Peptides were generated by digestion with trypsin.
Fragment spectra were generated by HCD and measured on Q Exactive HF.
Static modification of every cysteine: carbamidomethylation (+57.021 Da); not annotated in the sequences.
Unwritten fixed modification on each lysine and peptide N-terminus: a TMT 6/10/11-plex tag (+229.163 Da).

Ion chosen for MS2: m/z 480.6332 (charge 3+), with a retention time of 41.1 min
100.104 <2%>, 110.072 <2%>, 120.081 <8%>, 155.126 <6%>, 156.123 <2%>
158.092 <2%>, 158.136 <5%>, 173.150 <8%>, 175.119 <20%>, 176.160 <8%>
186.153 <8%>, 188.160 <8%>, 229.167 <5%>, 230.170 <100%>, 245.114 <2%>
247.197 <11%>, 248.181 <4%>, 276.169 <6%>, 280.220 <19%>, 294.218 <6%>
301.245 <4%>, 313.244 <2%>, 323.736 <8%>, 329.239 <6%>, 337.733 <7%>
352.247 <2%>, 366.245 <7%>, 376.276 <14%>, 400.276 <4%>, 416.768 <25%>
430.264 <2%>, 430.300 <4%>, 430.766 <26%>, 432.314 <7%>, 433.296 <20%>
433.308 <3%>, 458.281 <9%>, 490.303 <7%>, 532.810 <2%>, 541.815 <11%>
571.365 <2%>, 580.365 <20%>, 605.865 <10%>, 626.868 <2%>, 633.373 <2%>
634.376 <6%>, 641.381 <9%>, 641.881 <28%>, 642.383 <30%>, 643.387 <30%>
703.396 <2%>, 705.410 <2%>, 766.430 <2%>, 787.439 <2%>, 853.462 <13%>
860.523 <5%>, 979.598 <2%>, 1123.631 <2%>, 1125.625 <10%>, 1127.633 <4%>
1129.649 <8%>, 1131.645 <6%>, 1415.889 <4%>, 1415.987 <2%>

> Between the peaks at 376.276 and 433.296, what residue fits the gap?
The residue mass of glycine (G) is 57.021, which matches the gap of 57.020.

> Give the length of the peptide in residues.
7 amino acid residues.

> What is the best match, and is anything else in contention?
KSGEFGK
Posterior probability: 0.99

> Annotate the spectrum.
120.081 = Imm-F; 230.170 = intact tag; 294.218 = b1++; 337.733 = b2++; 366.245 = b3++; 376.276 = y1; 430.766 = b4++; 433.296 = y2; 532.810 = b6++; 580.365 = y3; 766.430 = y5; 853.462 = y6; 860.523 = b4

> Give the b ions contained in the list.
b1, b2, b3, b4 and b6.

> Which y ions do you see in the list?
y1, y2, y3, y5 and y6.